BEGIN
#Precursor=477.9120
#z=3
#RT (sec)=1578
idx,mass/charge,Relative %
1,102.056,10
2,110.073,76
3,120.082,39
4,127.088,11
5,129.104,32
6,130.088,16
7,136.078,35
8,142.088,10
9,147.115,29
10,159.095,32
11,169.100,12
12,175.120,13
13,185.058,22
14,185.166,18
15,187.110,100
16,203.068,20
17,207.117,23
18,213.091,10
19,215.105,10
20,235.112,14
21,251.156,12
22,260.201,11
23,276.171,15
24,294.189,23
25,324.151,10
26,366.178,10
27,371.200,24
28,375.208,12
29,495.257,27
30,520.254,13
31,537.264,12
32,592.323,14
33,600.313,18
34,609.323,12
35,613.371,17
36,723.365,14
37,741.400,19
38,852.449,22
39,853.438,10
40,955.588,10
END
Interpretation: DVEVHGPDWHLK - 0.90
Modified residues: none
Chemical formula: C65H94N18O19
Matched intensity: 51%
Neutral mass: 1430.714 Da
Peak annotations: imm E 102.056 | imm H 110.073 | y1-H2O 129.104 | y1-NH3 130.088 | y1 147.115 | imm W 159.095 | a2 187.110 | int(PD) 213.091 | b2 215.105 | int(HL) 251.156 | y2 260.201 | int(WH) 324.151 | y8++ 495.257 | y10-H2O++ 600.313 | y10++ 609.323 | y7 852.449

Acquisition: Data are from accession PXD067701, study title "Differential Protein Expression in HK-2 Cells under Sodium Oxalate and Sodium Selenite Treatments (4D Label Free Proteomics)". Sample source (organism): Homo sapiens. Experimental condition: strain: HK-2; material: cells. For digestion, trypsin was used. Instrument: Q Exactive (fragmentation by HCD).